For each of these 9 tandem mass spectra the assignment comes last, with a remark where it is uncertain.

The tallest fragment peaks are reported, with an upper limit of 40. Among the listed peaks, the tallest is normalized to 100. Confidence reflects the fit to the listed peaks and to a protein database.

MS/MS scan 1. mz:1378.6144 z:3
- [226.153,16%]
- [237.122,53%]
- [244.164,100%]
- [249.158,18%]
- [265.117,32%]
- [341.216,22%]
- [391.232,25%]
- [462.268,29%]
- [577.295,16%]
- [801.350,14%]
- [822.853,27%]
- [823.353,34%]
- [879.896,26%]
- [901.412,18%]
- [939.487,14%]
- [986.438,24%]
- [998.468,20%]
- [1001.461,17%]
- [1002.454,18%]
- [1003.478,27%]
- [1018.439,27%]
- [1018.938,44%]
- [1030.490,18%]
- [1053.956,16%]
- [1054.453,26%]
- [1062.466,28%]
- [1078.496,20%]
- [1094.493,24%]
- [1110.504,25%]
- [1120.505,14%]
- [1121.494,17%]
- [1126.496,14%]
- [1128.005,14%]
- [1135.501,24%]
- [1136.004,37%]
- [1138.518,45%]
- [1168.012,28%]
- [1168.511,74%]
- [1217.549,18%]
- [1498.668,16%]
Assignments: none
Assignment: no peptide assigned

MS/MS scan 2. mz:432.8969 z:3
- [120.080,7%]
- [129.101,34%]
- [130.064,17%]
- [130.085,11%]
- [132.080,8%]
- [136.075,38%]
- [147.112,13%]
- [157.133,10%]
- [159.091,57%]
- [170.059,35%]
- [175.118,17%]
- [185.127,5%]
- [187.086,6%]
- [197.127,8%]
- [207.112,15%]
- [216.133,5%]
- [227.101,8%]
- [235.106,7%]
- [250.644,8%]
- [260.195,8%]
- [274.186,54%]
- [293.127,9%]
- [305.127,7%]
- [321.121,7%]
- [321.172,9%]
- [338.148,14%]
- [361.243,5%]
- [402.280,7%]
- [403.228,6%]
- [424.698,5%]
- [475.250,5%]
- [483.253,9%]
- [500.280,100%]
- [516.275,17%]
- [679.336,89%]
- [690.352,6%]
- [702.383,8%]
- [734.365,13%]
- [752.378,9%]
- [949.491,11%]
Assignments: imm F (120.080), y1-18 (129.101), y1-17 (130.085), imm Y (136.075), y1 (147.112), a2 (157.133), b2 (185.127), y2 (260.195), y3 (361.243), y8(2+) (475.250), y6-18 (734.365), y6 (752.378), y8 (949.491)
Assignment: IAYS[-18.0106]KDFETLK
Confidence: toss-up, 45%
Competing matches: IAYSKD[-18.0106]FETLK [long shot, 20%]; IAYSKDFE[-18.0106]TLK [long shot, 10%]
The peaks do not settle the modification site.

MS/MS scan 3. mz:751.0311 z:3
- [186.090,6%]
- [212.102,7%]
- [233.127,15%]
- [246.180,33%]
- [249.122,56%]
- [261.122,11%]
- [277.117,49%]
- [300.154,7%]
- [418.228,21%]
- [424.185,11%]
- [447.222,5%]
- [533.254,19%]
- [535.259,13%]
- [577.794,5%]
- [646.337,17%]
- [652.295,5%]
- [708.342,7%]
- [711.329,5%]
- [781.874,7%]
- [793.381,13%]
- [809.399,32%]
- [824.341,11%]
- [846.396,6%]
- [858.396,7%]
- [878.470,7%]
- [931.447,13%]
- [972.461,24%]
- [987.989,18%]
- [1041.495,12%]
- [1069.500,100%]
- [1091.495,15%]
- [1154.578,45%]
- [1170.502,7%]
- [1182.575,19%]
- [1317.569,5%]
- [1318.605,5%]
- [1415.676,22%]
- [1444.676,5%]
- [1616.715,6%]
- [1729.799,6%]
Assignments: none
Assignment: none found

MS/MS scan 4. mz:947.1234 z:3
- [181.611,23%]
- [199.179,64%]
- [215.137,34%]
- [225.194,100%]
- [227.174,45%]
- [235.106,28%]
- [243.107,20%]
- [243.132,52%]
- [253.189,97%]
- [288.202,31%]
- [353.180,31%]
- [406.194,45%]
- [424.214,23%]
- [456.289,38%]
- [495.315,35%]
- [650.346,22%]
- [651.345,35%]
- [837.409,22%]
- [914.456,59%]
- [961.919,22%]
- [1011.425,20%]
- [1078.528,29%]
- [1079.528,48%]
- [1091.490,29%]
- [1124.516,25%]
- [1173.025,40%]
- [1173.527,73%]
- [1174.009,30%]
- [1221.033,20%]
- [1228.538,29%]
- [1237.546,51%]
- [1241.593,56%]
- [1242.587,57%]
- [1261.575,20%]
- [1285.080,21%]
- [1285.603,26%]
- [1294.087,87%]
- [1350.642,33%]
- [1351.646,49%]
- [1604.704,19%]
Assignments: a2 (225.194), b2 (253.189), internal LEY (406.194), b4 (495.315), y15-17(2+) (961.919), y8 (1011.425), y17(2+) (1091.490), y9 (1124.516), y18(2+) (1173.025), y18(2+) M+1 (1173.527), y19-18(2+) (1228.538), y19(2+) (1237.546), y10 (1261.575), y20-18(2+) (1285.080), y20(2+) (1294.087)
Assignment: [+26.0157]-LLLEYLEEKYEEHLYERDEGDK
Confidence: long shot, 30%

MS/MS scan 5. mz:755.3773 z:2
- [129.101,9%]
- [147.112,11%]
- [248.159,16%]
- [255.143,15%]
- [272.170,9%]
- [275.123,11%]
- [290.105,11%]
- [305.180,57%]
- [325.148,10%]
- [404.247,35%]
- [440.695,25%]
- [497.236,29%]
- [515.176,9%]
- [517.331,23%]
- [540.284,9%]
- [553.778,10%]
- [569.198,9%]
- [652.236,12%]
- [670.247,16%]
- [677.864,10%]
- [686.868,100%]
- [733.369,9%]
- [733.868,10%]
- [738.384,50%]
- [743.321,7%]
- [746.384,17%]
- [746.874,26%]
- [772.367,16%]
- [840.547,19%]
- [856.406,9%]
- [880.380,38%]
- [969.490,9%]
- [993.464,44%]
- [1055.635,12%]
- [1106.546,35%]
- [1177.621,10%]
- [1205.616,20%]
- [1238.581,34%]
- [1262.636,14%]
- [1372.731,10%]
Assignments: y2-17 (255.143), y2 (272.170), b3 (325.148), y5 (540.284), y7 (738.384), b6 (772.367), b11 (1238.581)
Assignment: LN[-17.0265]NQYRPTGPNPR
Confidence: long shot, 15%
Competing matches: LNN[-17.0265]QYRPTGPNPR [long shot, 15%]; LNNQ[-17.0265]YRPTGPNPR [long shot, 5%]
The peaks do not settle the modification site.

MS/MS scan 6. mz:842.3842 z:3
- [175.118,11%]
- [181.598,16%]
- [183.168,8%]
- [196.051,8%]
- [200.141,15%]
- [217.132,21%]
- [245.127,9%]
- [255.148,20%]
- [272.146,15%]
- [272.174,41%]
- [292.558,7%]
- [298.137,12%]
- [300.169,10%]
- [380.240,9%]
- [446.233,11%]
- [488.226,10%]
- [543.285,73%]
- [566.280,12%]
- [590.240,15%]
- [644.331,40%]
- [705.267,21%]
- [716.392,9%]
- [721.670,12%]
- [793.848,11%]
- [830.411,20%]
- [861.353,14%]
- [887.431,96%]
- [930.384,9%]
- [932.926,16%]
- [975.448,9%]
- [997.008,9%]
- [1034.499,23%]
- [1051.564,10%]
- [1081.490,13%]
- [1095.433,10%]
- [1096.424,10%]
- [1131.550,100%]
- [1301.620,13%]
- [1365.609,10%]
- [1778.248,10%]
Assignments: y1 (175.118), internal PF-28 (217.132), internal PF (245.127), y5(2+) (272.146), a2 (272.174), internal PAE (298.137), b2 (300.169), y4 (446.233), internal PFGW (488.226), y5 (543.285), y10(2+) (566.280), internal PAEYE (590.240), y6 (644.331), internal PAEYED (705.267), y7 (830.411), y8 (887.431), y9 (1034.499), y10 (1131.550), y12-64 (1301.620), y12 (1365.609)
Assignment: WLPAEYEDGVSM[+15.9949]PFGWTPGVN[+0.9840]R
Confidence: very likely, 85%

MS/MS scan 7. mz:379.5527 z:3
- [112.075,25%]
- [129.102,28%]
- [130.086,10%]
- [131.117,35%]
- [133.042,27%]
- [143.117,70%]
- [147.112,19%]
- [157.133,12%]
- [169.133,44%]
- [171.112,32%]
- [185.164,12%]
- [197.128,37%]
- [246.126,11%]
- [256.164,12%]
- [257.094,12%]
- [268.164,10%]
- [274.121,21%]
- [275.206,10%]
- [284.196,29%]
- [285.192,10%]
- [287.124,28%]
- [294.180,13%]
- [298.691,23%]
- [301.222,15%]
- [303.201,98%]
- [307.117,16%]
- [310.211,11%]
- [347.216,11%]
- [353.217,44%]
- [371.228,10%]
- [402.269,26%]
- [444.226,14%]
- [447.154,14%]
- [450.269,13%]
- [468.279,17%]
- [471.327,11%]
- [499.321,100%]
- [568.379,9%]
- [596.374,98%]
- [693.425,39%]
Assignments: y1-18 (129.102), y1-17 (130.086), imm C(cam) (133.042), a2 (143.117), y1 (147.112), internal PV-28 (169.133), b2 (171.112), internal PV (197.128), internal LC[+57.0215]-28 (246.126), internal VK[+27.9949] (256.164), internal LC[+57.0215] (274.121), b3 (284.196), y2-18 (285.192), internal PPV (294.180), y5(2+) (298.691), y2 (303.201), y6(2+) (347.216), internal PVK[+27.9949] (353.217), y3 (402.269), b4 (444.226), internal PPVK[+27.9949] (450.269), y4 (499.321), y5 (596.374), y6 (693.425)
Assignment: AVLC[+57.0215]PPPVK[+27.9949]K
Confidence: very likely, 90%

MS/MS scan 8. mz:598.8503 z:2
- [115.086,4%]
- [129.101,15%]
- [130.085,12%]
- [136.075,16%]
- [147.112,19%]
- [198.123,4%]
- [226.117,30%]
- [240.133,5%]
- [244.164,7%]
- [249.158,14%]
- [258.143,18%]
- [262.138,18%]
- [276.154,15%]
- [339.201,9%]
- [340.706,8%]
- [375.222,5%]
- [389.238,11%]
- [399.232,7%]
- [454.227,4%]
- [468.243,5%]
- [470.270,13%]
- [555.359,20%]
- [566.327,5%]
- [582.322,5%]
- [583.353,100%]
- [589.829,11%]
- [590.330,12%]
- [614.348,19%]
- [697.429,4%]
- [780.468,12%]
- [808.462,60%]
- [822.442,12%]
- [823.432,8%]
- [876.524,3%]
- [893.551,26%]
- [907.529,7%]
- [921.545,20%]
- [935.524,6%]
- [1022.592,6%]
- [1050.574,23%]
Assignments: none
Assignment: none found

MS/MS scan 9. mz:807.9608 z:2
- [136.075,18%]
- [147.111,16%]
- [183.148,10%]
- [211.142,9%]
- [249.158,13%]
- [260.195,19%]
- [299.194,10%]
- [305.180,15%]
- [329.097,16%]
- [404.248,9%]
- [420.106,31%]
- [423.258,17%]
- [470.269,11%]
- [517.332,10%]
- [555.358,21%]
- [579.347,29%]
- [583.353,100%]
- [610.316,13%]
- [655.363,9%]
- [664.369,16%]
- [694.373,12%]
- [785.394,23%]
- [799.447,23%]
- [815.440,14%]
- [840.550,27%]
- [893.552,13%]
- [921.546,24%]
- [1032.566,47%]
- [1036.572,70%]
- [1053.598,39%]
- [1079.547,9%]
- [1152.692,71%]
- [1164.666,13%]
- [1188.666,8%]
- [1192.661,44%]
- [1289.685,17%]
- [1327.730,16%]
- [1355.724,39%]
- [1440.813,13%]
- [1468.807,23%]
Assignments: imm Y (136.075), y1 (147.111), internal IP-28 (183.148), internal IP (211.142), y2 (260.195), y3 (423.258), b4 (470.269), a5 (555.358), y4 (579.347), b5 (583.353), internal PQIDK[+27.9949] (610.316), y11-18(2+) (664.369), y5 (694.373), p-17(2+) (799.447), a8 (893.552), b8 (921.546), y8 (1032.566), b9 (1036.572), a10 (1164.666), b10 (1192.661), a11 (1327.730), b11 (1355.724), y12-18 (1440.813), b12 (1468.807)
Assignment: RIEAIPQIDK[+27.9949]YLK
Confidence: very likely, 90%

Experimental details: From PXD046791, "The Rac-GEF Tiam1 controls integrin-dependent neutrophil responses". Sample species: Mus musculus. Sample details: material: neutrophils; treatment: fMLP; bait GST-Rac1-G15A; extract: GST-Rac1-G15A pull-down, high-pH reversed-phase fractions. The sample was digested using trypsin. Instrument used: Orbitrap Fusion Lumos. Fragmentation used: HCD.